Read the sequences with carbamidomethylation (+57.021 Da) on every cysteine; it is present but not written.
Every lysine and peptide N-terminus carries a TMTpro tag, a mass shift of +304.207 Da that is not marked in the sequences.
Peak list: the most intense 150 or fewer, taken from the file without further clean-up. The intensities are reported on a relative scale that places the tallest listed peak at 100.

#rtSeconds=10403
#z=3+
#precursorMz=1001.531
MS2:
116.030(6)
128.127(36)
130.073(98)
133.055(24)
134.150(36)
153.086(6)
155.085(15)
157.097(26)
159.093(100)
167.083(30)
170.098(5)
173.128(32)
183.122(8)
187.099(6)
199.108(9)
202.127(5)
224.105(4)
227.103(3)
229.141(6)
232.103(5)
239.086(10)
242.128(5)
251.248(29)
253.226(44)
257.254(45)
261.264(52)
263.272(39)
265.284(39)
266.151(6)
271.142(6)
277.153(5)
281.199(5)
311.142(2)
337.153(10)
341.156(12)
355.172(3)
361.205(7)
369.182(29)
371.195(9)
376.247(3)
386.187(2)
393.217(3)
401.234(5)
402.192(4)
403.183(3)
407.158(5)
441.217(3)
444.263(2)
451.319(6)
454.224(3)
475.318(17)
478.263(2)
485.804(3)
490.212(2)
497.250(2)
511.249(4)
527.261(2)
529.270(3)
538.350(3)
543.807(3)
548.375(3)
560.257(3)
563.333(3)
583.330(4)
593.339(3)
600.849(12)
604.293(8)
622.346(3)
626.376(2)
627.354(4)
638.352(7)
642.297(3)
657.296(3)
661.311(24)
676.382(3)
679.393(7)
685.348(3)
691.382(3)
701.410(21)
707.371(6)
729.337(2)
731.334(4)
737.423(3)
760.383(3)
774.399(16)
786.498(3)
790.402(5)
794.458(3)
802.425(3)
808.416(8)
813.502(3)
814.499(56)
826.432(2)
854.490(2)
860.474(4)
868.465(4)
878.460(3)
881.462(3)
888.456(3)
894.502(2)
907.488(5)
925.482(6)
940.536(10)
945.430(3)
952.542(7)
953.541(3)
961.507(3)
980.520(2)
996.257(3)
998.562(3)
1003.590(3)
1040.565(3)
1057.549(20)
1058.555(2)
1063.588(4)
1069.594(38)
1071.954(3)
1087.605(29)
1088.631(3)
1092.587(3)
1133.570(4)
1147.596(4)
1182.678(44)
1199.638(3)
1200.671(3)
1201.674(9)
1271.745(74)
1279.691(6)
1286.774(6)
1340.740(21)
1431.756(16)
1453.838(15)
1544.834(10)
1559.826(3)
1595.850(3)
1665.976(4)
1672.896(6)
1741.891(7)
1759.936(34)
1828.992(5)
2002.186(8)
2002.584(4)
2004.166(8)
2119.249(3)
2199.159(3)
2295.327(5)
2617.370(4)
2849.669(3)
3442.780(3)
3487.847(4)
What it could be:
* AVPEIWSLACLQSSVPSVLGPSSTVN | 0.99
Modified residues: only the fixed ones
Backbone bonds with an ion: 15 of 25
Protein: Elongator complex protein 1 (Elp1, G3H9F5)
Stretches of unproven order: P3-E4, W6-S7, S14-V15, P16-V18, P21-N26
Peak identities: reporter ion (128.127), reporter ion (134.150), immonium W (159.093), b1 (376.247), y4-H2O (402.192), y4-NH3 (403.183), b2 (475.318), y5-NH3 (490.212), y6 (604.293), y7 (661.311), b4 (701.410), y8 (774.399), a5 (786.498), b5 (814.499), y11 (1057.549), y11+i (1058.555), b7-H2O (1069.594), b7 (1087.605), b8-H2O (1182.678), b8 (1200.671), b9 (1271.745), b10 (1431.756), b11 (1544.834), b12 (1672.896), b13-H2O (1741.891), b13 (1759.936)

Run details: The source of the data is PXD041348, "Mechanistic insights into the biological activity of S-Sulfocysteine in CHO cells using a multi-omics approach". The sample was prepared from Cricetulus griseus. The sample: run type: fraction series; strain: CHO-K1 GS; material: cells; extract: tryptic peptides, high pH reversed-phase fraction; fraction: fraction 4. Proteins were subjected to digestion with trypsin. The instrument was timsTOF Pro.